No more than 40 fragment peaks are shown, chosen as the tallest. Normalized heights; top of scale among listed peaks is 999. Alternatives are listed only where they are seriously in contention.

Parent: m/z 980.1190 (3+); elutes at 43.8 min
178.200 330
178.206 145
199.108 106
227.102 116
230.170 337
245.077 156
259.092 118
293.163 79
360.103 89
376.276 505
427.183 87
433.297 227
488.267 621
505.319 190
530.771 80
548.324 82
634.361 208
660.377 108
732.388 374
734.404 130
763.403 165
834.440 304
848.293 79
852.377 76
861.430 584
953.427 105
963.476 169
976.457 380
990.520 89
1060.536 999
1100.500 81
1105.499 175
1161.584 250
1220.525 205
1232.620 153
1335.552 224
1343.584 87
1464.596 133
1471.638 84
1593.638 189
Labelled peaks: {"y1 +K[TMT6plex]": 376.276, "y2 +E": 505.319, "y3 +E": 634.361, "y4 +E": 763.403, "y5 +A": 834.440, "y6 +E": 963.476, "y7 +P": 1060.536, "y7++": 530.771, "y8 +T": 1161.584, "y9 +A": 1232.620, "b3 +[TMT6plex]-GSN": 488.267, "b5 +PF": 732.388, "b6 +E": 861.430, "b7 +D": 976.457, "b8 +E": 1105.499, "b9 +D": 1220.525, "b10 +D": 1335.552, "b11 +E": 1464.596, "b12 +E": 1593.638, "TP internal": 199.108, "PE internal": 227.102, "ED internal": 245.077, "EE internal": 259.092, "DED internal": 360.103, "PEAE internal": 427.183, "cleaved tag": 230.170}
Likeliest peptide: [TMT6plex]-GSNPFEDEDDEELATPEAEEEK[TMT6plex]
Match probability: 0.99
Matched intensity: 80%
Bond coverage: 18 of 21
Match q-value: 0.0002
Source protein: Exocyst complex component 8 (Exoc8, Q6PGF7)
Precursor neutral mass: 2937.335 Da
Order not fixed by the main ion series: G1-N3, P4-F5

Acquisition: This one is from Mus musculus. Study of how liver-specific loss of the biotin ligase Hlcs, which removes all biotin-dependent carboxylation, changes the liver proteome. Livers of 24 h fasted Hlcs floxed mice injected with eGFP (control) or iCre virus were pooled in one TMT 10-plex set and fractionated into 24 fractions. Conditions of this sample: run type: fraction series; material: liver; genotype: Hlcs floxed; time: 24 h fasted; tmt mix: eGFP-injected control and iCre-injected Hlcs liver knockout; fraction: 1. The digesting enzyme was trypsin. Instrument: Orbitrap Fusion Lumos; fragmentation: HCD.